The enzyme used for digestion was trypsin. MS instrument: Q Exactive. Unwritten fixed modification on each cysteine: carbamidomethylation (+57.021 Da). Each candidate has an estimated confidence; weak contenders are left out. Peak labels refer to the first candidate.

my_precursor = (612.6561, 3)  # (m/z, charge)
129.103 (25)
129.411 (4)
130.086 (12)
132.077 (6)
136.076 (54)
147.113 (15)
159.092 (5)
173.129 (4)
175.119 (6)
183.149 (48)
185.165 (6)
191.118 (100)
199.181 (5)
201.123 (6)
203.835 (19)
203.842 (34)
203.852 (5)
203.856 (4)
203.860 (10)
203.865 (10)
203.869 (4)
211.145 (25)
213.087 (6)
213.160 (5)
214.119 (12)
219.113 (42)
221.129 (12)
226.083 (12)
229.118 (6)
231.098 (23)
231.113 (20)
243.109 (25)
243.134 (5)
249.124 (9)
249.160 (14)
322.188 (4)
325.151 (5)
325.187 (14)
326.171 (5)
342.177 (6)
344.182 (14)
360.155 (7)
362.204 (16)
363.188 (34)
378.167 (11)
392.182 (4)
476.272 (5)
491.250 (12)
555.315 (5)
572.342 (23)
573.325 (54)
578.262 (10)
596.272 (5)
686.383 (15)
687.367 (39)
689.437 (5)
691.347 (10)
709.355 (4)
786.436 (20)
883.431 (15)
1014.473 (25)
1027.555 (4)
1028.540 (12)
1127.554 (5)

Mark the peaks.
147.113 -> y1 +K | 363.188 -> y3 +SE | 476.272 -> y4 +I | 573.325 -> y5 +P | 687.367 -> y6 +N | 786.436 -> y7 +V | 1028.540 -> y9 +NQ | 219.113 -> b2 +AF | 596.272 -> b5 +FTE | 709.355 -> b6 +L | 129.103 -> y1-H2O | 130.086 -> y1-NH3 | 555.315 -> y5-H2O | 578.262 -> b5-H2O | 691.347 -> b6-H2O | 191.118 -> a2 | 325.187 -> internal NPI | 326.171 -> internal TEL-H2O | 342.177 -> internal VNQ | 344.182 -> internal TEL | 360.155 -> internal FTE-H2O | 378.167 -> internal FTE | 491.250 -> internal FTEL

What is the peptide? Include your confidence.
AFFTELVNQVNPISEK (prob. 0.99)